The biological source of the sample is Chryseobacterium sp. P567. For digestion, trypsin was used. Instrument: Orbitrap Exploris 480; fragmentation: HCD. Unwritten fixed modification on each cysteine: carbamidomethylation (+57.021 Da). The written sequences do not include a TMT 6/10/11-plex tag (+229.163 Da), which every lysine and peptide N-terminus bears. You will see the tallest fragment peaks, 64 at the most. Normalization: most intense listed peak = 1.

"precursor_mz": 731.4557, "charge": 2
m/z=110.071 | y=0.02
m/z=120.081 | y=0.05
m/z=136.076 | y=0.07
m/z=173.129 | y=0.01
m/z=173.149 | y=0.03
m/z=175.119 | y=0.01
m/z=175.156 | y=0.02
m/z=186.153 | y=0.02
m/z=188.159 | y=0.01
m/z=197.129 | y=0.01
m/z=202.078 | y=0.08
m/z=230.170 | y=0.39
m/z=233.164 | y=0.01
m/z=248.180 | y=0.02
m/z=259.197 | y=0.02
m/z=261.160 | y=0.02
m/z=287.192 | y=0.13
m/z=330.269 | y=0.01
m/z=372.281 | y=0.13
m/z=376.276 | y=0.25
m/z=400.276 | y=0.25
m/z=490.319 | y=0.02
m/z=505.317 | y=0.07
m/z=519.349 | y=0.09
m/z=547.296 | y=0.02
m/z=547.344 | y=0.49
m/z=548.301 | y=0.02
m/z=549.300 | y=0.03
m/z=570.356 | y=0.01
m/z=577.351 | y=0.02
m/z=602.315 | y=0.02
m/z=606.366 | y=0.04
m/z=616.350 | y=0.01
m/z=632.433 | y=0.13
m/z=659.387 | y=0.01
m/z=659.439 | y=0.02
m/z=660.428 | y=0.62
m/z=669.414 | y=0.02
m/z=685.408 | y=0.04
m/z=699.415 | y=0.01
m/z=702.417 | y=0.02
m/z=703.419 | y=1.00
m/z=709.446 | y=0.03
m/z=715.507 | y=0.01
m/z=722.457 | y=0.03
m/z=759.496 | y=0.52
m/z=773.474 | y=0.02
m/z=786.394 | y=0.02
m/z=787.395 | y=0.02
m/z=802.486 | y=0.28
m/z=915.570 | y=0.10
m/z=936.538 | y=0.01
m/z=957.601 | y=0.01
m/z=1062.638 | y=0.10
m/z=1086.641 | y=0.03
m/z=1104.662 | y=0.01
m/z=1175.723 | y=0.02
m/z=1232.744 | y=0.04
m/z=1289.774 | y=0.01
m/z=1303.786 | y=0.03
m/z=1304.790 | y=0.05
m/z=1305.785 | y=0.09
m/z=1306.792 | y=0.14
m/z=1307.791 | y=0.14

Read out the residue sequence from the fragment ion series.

Neutral precursor mass: 1460.897 Da, from m/z 731.4557 at charge 2+.

Reading from the C-terminal end, the y series starts at water plus a proton (19.018):
y1 376.276: +357.258 = K(+229.16)
y2 505.317: +129.041 = E
y3 606.366: +101.049 = T
y4 703.419: +97.053 = P
y5 802.486: +99.067 = V
y6 915.570: +113.084 = L/I
y7 1062.638: +147.068 = F
y8 1175.723: +113.085 = L/I
Step from the final y ion to the whole peptide (MH+): 286.18 = G with the terminal +229.16

b series, N-terminal end first, starting from the mass of a proton (1.007):
b1 287.192: +286.185 = G with the terminal +229.16
b2 400.276: +113.084 = L/I
b3 547.344: +147.068 = F
b4 660.428: +113.084 = L/I
b5 759.496: +99.068 = V
b7 957.601: +198.105 = perhaps P + T (order unknown)
b8 1086.641: +129.040 = E
MH+ minus water minus the last b ion: 357.25 = K(+229.16)

Record: peptide GLFIVPTEK, matched; mass 1460.901 Da, calculated. Note that the steps do not separate L from I.

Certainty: almost certain, 99%
Ions assigned: y4 = 703.42, b4 = 660.43, b5 = 759.50, b3 = 547.34, whole tag = 230.17, y5 = 802.49, y1 = 376.28, b2 = 400.28, a2 = 372.28, b1 = 287.19, a4 = 632.43, y7 = 1062.64, y6 = 915.57, a3 = 519.35, y2 = 505.32, imm. F = 120.08, y3 = 606.37, y4-18 = 685.41, b8 = 1086.64, parent-18^2 = 722.46, a1 = 259.20, y8 = 1175.72, int(LF) = 261.16, b7 = 957.60, int(VP) = 197.13, int(LF-28) = 233.16